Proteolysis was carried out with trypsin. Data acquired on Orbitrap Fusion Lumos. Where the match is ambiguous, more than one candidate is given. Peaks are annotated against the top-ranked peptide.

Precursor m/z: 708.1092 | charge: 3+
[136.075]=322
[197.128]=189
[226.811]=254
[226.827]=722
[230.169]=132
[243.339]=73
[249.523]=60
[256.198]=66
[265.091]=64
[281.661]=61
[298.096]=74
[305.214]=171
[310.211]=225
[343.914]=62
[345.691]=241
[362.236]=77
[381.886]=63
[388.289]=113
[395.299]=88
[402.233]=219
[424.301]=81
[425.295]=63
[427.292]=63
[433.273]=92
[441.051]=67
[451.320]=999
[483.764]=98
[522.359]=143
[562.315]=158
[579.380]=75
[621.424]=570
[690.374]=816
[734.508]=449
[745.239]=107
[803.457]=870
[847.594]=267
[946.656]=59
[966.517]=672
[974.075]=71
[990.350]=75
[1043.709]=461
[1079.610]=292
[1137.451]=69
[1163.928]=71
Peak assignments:
mz,ion
451.32,y1 +K[+304.2071]
621.42,y2 +K[+42.0106]
734.51,y3 +I
847.59,y4 +L
424.30,y4 2+
946.66,y5 +V
1043.71,y6 +P
522.36,y6 2+
362.24,b1 +[+304.2071]-G
433.27,b2 +A
562.32,b3 +E
690.37,b4 +Q
803.46,b5 +I
966.52,b6 +Y
1079.61,b7 +I
197.13,int. PV
310.21,int. IPV
136.08,Imm-Y
305.21,intact tag
Best hit: [+304.2071]-GAEQIYIPVLIK[+42.0106]K[+304.2071] [90%]
Calculated mass: 2121.3059 Da; Precursor error: -0.0 ppm; Cleavages seen: 12 of 12; Neutral mass: 2121.306 Da; Order not shown by the fragments: none